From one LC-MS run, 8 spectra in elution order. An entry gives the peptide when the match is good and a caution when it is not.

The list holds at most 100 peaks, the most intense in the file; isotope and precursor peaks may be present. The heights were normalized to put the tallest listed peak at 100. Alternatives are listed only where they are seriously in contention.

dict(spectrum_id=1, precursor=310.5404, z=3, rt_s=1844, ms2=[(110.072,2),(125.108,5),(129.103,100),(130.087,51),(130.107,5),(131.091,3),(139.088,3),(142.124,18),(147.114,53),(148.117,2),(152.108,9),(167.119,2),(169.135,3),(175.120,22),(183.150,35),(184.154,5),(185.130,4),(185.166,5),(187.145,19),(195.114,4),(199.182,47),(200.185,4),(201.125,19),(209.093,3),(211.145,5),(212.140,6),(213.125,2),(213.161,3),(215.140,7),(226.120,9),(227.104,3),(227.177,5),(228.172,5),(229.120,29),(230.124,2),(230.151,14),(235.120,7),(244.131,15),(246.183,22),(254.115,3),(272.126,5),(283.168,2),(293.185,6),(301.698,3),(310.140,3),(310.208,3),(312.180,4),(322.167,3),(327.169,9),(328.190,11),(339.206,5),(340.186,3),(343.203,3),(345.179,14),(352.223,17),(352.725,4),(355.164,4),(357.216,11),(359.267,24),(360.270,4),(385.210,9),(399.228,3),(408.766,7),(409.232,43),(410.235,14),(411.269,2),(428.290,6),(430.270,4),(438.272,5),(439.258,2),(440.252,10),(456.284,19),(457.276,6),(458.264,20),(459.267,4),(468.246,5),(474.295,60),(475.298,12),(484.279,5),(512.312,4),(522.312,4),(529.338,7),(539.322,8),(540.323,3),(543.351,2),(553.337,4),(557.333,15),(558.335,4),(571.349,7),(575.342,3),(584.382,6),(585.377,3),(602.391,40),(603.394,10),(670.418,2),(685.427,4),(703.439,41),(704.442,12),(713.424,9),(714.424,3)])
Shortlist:
* LLTKDLVK [firm]
Protein: Melanoma-associated antigen B10 (MAGEB10, Q96LZ2) | Taxon: Homo sapiens
What each peak is: y1-H2O at 129.103; y1-NH3 at 130.087; y1-H2O 13C at 130.107; y1-NH3 13C at 131.091; y1 at 147.114; y1 13C at 148.117; a2 at 199.182; a2 13C at 200.185; b2 at 227.177; y2-H2O at 228.172; y2 at 246.183; y5-NH3^2 at 293.185; y5^2 at 301.698; TKD-H2O internal at 327.169; DLV internal at 328.190; TKD internal at 345.179; y6^2 at 352.223; y6^2 13C at 352.725; KDL internal at 357.216; y3 at 359.267; y3 13C at 360.270; y7^2 at 408.766; y4-H2O at 456.284; LTKD internal at 458.264; LTKD internal 13C at 459.267; y4 at 474.295; y4 13C at 475.298; a5 at 543.351; b5-H2O at 553.337; b5 at 571.349; y5-H2O at 584.382; y5 at 602.391; y5 13C at 603.394; y6-H2O at 685.427; y6 at 703.439; y6 13C at 704.442

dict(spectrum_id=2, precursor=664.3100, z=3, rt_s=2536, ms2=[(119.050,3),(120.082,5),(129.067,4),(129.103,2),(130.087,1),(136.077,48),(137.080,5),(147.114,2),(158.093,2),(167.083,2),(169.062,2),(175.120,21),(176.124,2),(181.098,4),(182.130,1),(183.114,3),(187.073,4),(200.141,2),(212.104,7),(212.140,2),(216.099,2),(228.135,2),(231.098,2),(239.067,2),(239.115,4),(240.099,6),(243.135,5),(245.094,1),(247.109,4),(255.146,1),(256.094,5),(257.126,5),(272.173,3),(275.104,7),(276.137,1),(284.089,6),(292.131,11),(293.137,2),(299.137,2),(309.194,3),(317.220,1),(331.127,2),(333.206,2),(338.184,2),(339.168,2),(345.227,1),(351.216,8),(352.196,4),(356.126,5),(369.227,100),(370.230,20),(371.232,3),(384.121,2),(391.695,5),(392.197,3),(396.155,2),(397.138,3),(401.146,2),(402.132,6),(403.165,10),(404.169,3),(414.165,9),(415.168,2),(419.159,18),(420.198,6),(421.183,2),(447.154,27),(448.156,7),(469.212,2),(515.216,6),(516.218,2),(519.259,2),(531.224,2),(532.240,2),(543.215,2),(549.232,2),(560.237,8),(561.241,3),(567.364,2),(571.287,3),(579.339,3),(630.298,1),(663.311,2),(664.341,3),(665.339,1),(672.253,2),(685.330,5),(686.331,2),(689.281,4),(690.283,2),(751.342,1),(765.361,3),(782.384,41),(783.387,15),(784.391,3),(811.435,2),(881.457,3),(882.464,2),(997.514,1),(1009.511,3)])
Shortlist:
* [Acetyl]-ENYLEYQQVPNSDPPR [firm]
Protein: Melanoma-associated antigen B10 (MAGEB10, Q96LZ2) | Taxon: Homo sapiens
What each peak is: Y immonium at 136.077; Y immonium 13C at 137.080; y1-NH3 at 158.093; y1 at 175.120; y1 13C at 176.124; QV-CO internal at 200.141; PN internal at 212.104; QV internal at 228.135; LE internal at 243.135; y2-NH3 at 255.146; QQ internal at 257.126; y2 at 272.173; YQ internal at 292.131; YQ internal 13C at 293.137; PNS internal at 299.137; y3-H2O at 351.216; y3-NH3 at 352.196; y3 at 369.227; y3 13C at 370.230; y3 13C2 at 371.232; y7^2 at 391.695; y7^2 13C at 392.197; PNSD internal at 414.165; PNSD internal 13C at 415.168; YQQV internal at 519.259; EYQQ internal at 549.232; y5 at 571.287; y6 at 685.330; y6 13C at 686.331; y7-NH3 at 765.361; y7 at 782.384; y7 13C at 783.387; y7 13C2 at 784.391; y8 at 881.457; y8 13C at 882.464; y9 at 1009.511

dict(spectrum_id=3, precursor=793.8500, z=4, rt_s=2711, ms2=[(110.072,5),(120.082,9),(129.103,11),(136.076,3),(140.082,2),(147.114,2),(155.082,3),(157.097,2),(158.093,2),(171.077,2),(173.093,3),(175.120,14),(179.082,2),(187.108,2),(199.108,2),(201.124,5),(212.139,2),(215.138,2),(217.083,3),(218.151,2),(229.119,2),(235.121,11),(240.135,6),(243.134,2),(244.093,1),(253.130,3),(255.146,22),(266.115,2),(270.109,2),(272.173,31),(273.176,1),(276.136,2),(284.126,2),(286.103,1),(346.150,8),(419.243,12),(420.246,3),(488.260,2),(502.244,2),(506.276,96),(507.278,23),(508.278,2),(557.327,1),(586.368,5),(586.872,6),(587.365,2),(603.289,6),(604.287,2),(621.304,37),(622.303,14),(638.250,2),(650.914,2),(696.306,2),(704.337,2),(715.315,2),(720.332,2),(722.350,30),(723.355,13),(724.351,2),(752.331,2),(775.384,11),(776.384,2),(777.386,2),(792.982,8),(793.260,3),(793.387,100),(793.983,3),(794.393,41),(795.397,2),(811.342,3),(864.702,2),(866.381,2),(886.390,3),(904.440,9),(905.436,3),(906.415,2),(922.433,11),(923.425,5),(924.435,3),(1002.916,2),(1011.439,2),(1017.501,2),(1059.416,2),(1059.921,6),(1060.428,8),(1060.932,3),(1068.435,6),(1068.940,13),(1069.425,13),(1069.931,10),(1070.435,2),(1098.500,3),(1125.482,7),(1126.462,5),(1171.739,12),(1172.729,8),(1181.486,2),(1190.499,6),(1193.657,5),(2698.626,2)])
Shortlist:
* HPEGVNDQMEERPIC[Carbamidomethyl]TQDLEATDSFPR isolated at M+1 [speculative]
* HPEGVNDQMEERPIC[Carbamidomethyl]TQ[Deamidated]DLEATDSFPR [speculative]
* HPEGVN[Deamidated]DQMEERPIC[Carbamidomethyl]TQDLEATDSFPR [speculative]
* HPEGVNDQ[Deamidated]MEERPIC[Carbamidomethyl]TQDLEATDSFPR [speculative]
Protein: Melanoma-associated antigen B10 (MAGEB10, Q96LZ2) | Taxon: Homo sapiens
What each peak is (first sequence): H immonium at 110.072; F immonium at 120.082; GV-CO internal at 129.103; AT-H2O internal at 155.082; GV internal at 157.097; y1-NH3 at 158.093; AT internal at 173.093; y1 at 175.120; DL-CO internal at 201.124; LE-CO internal at 215.138; TD internal at 217.083; DL internal at 229.119; b2 at 235.121; LE internal at 243.134; DQ internal at 244.093; y2-NH3 at 255.146; PEG-H2O internal at 266.115; y2 at 272.173; y2 13C at 273.176; PEG internal at 284.126; b3-H2O at 346.150; y3 at 419.243; y3 13C at 420.246; y4-H2O at 488.260; b5-H2O at 502.244; y4 at 506.276; y4 13C at 507.278; y4 13C2 at 508.278; y5-H2O at 603.289; y5-H2O 13C at 604.287; y5 at 621.304; y5 13C at 622.303; y6-H2O at 704.337; PIC[Carbamidomethyl]TQD internal at 715.315; y6 at 722.350; y6 13C at 723.355; y7-H2O at 775.384; y7-H2O 13C at 776.384; y8 at 922.433; y9-H2O at 1017.501

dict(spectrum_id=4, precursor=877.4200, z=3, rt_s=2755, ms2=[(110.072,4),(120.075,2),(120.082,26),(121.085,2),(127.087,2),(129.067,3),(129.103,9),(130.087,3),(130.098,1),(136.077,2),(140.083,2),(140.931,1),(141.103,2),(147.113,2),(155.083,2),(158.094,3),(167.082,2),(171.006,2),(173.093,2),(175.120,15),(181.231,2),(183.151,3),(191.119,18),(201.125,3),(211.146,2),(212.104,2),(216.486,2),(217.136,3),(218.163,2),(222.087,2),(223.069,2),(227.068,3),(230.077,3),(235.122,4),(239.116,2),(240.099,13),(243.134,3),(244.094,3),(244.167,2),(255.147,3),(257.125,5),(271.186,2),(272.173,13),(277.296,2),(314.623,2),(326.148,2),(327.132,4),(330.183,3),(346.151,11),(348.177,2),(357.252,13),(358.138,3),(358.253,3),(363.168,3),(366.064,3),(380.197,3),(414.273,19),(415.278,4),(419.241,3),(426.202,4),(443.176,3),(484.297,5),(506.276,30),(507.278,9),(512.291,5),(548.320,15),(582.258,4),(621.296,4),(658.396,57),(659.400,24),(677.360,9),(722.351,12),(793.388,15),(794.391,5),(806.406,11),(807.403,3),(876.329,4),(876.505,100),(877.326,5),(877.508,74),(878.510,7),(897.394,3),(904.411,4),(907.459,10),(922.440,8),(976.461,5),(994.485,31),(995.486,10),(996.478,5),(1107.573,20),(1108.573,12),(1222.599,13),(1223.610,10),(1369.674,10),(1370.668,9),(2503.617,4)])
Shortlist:
* AFQQSVEQDNLFDISTEEGSTKR isolated at M+1 [fair]
* AFQQSVEQDN[Deamidated]LFDISTEEGSTKR [speculative]
* AFQQ[Deamidated]SVEQDNLFDISTEEGSTKR [speculative]
Protein: Protein RRP5 homolog (PDCD11, Q14690) | Taxon: Homo sapiens
What each peak is (first sequence): F immonium at 120.082; F immonium 13C at 121.085; y1-NH3 at 158.094; y1 at 175.120; a2 at 191.119; y6-H2O^2 at 330.183; QDN internal at 358.138; y5 at 548.320; y6 at 677.360; y7 at 806.406; y7 13C at 807.403; y8 at 907.459; y9 at 994.485; y9 13C at 995.486; y10 at 1107.573; y10 13C at 1108.573; y11 at 1222.599; y11 13C at 1223.610; y12 at 1369.674; y12 13C at 1370.668

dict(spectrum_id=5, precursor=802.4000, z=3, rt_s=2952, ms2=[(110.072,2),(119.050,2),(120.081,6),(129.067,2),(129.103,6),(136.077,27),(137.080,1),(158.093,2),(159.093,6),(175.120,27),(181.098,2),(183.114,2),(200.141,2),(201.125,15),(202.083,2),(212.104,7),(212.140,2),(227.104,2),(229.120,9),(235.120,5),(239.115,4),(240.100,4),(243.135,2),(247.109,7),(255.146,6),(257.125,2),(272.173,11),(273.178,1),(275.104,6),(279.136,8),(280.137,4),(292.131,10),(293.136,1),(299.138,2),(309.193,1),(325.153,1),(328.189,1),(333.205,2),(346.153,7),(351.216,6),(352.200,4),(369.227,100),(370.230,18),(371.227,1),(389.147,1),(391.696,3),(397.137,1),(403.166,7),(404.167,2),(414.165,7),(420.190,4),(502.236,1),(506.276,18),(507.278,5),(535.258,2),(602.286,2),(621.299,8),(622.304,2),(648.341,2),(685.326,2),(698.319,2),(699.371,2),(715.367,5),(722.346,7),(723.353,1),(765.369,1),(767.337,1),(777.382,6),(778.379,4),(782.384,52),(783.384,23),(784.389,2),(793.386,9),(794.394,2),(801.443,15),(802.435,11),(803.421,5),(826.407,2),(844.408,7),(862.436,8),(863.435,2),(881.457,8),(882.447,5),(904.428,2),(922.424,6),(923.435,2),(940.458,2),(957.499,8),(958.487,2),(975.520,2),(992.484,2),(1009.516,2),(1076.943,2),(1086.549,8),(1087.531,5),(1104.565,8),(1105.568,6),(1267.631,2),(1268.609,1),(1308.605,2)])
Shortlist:
* DLVKENYLEYQQVPNSDPPR isolated at M+1 [good]
Protein: Melanoma-associated antigen B10 (MAGEB10, Q96LZ2) | Taxon: Homo sapiens
What each peak is: Y immonium at 136.077; Y immonium 13C at 137.080; y1-NH3 at 158.093; y1 at 175.120; a2 at 201.125; NS internal at 202.083; PN internal at 212.104; b2 at 229.120; LE internal at 243.135; y2-NH3 at 255.146; QQ internal at 257.125; y2 at 272.173; y2 13C at 273.178; YQ internal at 292.131; YQ internal 13C at 293.136; PNS internal at 299.138; b3 at 328.189; y3-H2O at 351.216; y3-NH3 at 352.200; y3 at 369.227; y3 13C at 370.230; y7^2 at 391.696; PNSD internal at 414.165; YQQ internal at 420.190; KENY internal at 535.258; y6 at 685.326; b6 at 699.371; y7 at 782.384; y7 13C at 783.384; y7 13C2 at 784.389; y14-H2O^2 at 844.408; b7 at 862.436; b7 13C at 863.435; y8 at 881.457; b8-NH3 at 958.487; b8 at 975.520; y9-NH3 at 992.484; y9 at 1009.516; b9-H2O at 1086.549; b9-NH3 at 1087.531; b9 at 1104.565; b9 13C at 1105.568; b10 at 1267.631

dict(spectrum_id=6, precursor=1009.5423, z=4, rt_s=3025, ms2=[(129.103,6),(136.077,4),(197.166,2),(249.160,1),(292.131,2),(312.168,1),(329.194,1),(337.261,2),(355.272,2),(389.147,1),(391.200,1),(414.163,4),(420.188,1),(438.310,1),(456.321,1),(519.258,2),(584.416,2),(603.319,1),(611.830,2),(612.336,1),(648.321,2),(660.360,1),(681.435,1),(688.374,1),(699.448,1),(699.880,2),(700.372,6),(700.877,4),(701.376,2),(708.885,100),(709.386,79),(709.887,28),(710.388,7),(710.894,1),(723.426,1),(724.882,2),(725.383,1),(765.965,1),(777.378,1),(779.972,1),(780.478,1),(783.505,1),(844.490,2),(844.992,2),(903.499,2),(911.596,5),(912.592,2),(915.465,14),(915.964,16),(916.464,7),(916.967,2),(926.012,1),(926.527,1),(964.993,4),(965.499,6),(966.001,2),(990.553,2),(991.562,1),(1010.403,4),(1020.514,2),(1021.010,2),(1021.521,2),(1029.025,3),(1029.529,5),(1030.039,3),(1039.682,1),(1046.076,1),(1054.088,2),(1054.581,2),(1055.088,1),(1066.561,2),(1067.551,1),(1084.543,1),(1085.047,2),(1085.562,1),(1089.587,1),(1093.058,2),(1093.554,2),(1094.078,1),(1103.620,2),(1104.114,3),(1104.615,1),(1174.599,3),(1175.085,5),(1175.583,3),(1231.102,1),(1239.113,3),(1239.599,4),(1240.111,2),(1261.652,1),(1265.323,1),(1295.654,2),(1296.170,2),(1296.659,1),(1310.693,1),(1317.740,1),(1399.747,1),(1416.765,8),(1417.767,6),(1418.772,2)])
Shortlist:
* KLLTKDLVKENYLEYQQVPNSDPPRYQFLWGPR [good]
Protein: Melanoma-associated antigen B10 (MAGEB10, Q96LZ2) | Taxon: Homo sapiens
What each peak is: Y immonium at 136.077; YQ internal at 292.131; y3-NH3 at 312.168; y3 at 329.194; b3-H2O at 337.261; b3 at 355.272; NYL internal at 391.200; PNSD internal at 414.163; YQQ internal at 420.188; b4-H2O at 438.310; b4 at 456.321; YQQV internal at 519.258; b5 at 584.416; y9-NH3^2 at 603.319; y9^2 at 611.830; y9^2 13C at 612.336; y10^2 at 660.360; b6-H2O at 681.435; b6 at 699.448; y11-NH3^2 at 700.372; y11-NH3^2 13C at 700.877; y11-NH3^2 13C2 at 701.376; y11^2 at 708.885; y11^2 13C at 709.386; y11^2 13C2 at 709.887; y11^2 13C3 at 710.388; b12^2 at 723.426; b13^2 at 779.972; b13^2 13C at 780.478; b14^2 at 844.490; b14^2 13C at 844.992; y7 at 903.499; b8 at 911.596; b8 13C at 912.592; y15^2 at 915.465; y15^2 13C at 915.964; y15^2 13C2 at 916.464; y15^2 13C3 at 916.967; b15^2 at 926.012; y16^2 at 964.993; y16^2 13C at 965.499; y16^2 13C2 at 966.001; y17-NH3^2 at 1020.514; y17-NH3^2 13C at 1021.010; y17^2 at 1029.025; y17^2 13C at 1029.529; y17^2 13C2 at 1030.039; b9 at 1039.682; b17^2 at 1054.088; b17^2 13C at 1054.581; b17^2 13C2 at 1055.088; y8 at 1066.561; y18-NH3^2 at 1084.543; y18-NH3^2 13C at 1085.047; y18^2 at 1093.058; y18^2 13C at 1093.554; b18^2 at 1103.620; b18^2 13C at 1104.114; b18^2 13C2 at 1104.615; y19^2 at 1174.599; y20^2 at 1239.113; y31^3 at 1265.323; y21^2 at 1295.654; y11-NH3 at 1399.747; y11 at 1416.765; y11 13C at 1417.767; y11 13C2 at 1418.772

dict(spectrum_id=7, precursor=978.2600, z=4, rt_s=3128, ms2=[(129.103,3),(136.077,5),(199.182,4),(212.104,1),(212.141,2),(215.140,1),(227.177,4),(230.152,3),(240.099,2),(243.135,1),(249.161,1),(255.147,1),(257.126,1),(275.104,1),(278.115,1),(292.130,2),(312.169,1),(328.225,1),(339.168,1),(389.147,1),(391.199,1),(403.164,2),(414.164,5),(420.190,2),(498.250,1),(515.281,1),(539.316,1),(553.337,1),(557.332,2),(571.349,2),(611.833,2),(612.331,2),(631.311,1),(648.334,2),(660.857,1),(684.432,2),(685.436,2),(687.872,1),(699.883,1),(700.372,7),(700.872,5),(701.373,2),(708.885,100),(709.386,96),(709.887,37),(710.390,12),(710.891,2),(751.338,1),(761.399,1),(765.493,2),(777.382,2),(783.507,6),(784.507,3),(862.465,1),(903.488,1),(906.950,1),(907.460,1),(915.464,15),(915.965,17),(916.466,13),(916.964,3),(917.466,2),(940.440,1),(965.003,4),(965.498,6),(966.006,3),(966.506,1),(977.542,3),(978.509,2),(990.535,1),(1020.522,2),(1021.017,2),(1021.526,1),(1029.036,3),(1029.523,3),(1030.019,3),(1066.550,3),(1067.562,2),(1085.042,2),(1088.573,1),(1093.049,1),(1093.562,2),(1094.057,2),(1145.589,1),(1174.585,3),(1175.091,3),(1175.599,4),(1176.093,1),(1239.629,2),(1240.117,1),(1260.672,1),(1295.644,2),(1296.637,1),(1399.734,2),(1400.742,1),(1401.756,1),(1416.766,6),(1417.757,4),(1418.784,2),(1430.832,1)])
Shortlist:
* VMTKDLVQLKYLEYQQVPNSDPPRYEFLWGPR [tentative]
What each peak is: Y immonium at 136.077; y2-NH3 at 255.147; y3-NH3 at 312.169; y4-NH3 at 498.250; y4 at 515.281; y9^2 at 612.331; y10^2 at 660.857; y11-H2O^2 at 700.372; y11-H2O^2 13C at 700.872; y11-H2O^2 13C2 at 701.373; y15-H2O^2 at 906.950; y17-H2O^2 at 1020.522; y17-H2O^2 13C at 1021.017; y17-H2O^2 13C2 at 1021.526; y17^2 at 1029.523; y17^2 13C at 1030.019; y18-NH3^2 at 1085.042; y18^2 at 1093.562; y18^2 13C at 1094.057; y20^2 at 1239.629; y11-H2O at 1399.734; y11-H2O 13C at 1400.742; y11-H2O 13C2 at 1401.756

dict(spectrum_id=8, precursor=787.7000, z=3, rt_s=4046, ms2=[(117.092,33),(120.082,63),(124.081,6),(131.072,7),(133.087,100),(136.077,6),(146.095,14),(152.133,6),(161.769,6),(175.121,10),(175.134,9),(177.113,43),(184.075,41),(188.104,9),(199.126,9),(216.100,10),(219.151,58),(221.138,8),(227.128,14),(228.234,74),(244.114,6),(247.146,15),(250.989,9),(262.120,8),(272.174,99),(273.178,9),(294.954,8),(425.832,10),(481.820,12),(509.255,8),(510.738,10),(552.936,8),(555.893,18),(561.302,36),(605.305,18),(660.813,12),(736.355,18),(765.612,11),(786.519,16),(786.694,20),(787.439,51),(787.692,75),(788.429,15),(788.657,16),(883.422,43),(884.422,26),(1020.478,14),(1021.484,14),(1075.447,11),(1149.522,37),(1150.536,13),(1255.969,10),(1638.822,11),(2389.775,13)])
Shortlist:
* VFN[Deamidated]TMGLYDGIEHFMFGEPR [fair]
* VFNTMGLYDGIEHFMFGEPR isolated at M+1 [speculative]
The extra dalton could be deamidation or an isotope peak.
Protein: Melanoma-associated antigen B10 (MAGEB10, Q96LZ2) | Taxon: Homo sapiens
What each peak is (first sequence): F immonium at 120.082; Y immonium at 136.077; y1 at 175.121; a2 at 219.151; b2 at 247.146; y2 at 272.174; y2 13C at 273.178; y8^2 at 510.738; y5 at 605.305; y6 at 736.355; y7 at 883.422; y7 13C at 884.422; y8 at 1020.478; y8 13C at 1021.484; y9 at 1149.522

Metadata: Species sampled: Homo sapiens. The protease here was trypsin. Fragmentation | HCD.